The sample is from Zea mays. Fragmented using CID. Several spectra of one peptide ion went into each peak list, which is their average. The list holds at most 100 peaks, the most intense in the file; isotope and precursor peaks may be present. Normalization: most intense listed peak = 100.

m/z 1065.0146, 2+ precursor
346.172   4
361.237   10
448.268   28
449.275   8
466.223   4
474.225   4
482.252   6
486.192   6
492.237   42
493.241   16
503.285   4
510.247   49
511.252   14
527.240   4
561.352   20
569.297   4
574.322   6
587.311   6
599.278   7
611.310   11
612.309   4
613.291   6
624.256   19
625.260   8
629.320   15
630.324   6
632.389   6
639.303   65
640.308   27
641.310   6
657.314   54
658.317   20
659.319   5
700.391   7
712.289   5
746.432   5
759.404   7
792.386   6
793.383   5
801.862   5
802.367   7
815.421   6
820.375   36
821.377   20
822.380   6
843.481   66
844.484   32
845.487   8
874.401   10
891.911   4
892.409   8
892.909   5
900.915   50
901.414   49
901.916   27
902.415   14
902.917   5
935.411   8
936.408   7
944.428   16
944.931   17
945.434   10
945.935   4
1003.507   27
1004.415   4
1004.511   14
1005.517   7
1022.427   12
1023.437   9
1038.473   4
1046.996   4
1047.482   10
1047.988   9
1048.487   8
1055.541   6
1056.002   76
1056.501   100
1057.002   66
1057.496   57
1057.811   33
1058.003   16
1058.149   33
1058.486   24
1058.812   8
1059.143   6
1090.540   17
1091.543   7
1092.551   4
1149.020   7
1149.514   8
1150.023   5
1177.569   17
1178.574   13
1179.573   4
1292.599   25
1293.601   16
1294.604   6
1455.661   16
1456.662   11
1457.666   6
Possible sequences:
  QLSPTFYDSSC[Carbamidomethyl]PNALSTIK (prob. 99%)
Modifications: carbamidomethylation on C11 | Order not fixed by the main ion series: Q1-L2, P4-T5, T17-K19
Peak assignments: 361.237 is y3 | 448.268 is y4 | 561.352 is y5 | 632.389 is y6 | 746.432 is y7 | 843.481 is y8 | 1003.507 is y9 | 1090.540 is y10 | 1177.569 is y11 | 1292.599 is y12 | 1455.661 is y13 | 801.862 is y14^2 | 900.915 is y16^2 | 944.428 is y17^2 | 891.911 is y16-H2O^2 | 892.409 is y16-NH3^2 | 510.247 is b5-NH3 | 657.314 is b6-NH3 | 820.375 is b7-NH3 | 935.411 is b8-NH3 | 1022.427 is b9-NH3 | 1056.002 is precursor-H2O^2 | 346.172 is internal-PTF | 624.256 is internal-PTFYD | 449.275 is y4+i | 511.252 is b5-NH3+i | 625.260 is internal-PTFYD+i | 658.317 is b6-NH3+i | 659.319 is b6-NH3+2i | 802.367 is y14^2+i | 821.377 is b7-NH3+i | 822.380 is b7-NH3+2i | 844.484 is y8+i | 845.487 is y8+2i | 892.909 is y16-NH3^2+i | 901.414 is y16^2+i | 901.916 is y16^2+2i | 902.415 is y16^2+3i | 936.408 is b8-NH3+i | 944.931 is y17^2+i | 945.434 is y17^2+2i | 945.935 is y17^2+3i | 1004.511 is y9+i | 1005.517 is y9+2i | 1023.437 is b9-NH3+i | 1056.501 is precursor-H2O^2+i | 1057.002 is precursor-H2O^2+2i | 1057.496 is precursor-H2O^2+3i | 1091.543 is y10+i | 1092.551 is y10+2i | 1178.574 is y11+i | 1179.573 is y11+2i | 1293.601 is y12+i | 1294.604 is y12+2i | 1456.662 is y13+i | 1457.666 is y13+2i